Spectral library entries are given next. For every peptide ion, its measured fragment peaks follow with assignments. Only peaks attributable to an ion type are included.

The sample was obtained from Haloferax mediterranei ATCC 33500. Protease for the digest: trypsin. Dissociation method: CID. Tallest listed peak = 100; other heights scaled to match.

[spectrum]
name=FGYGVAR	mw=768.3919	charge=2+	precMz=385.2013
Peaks
#1 72.079 3 <immonium V>
#2 120.080 100 <immonium F>
#3 136.074 36 <immonium Y>
#4 175.121 7 <y1>
#5 177.102 32 <a2>
#6 205.097 34 <b2>
#7 246.156 23 <y2>
#8 274.647 16 <y5-NH3²⁺>
#9 283.158 17 <y5²⁺>
#10 368.155 6 <b3>
#11 376.200 12 <p-H2O²⁺>
#12 402.241 63 <y4>
#13 548.277 2 <y5-NH3>
#14 565.304 60 <y5>
#15 622.331 28 <y6>
Confidence: 90%

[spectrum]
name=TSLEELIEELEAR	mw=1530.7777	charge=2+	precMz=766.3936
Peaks
#1 60.044 14 <immonium S>
#2 86.095 100 <immonium L/I>
#3 175.120 33 <y1>
#4 246.154 26 <y2>
#5 284.157 43 <b3-H2O>
#6 372.176 13 <int(LEE)>
#7 375.195 11 <y3>
#8 431.209 27 <b4>
#9 488.282 30 <y4>
#10 560.253 44 <b5>
#11 617.317 12 <y5>
#12 672.356 11 <y11²⁺>
#13 746.363 49 <y6>
#14 859.455 38 <y7>
#15 972.536 22 <y8>
#16 1101.578 21 <y9>
Confidence: 99%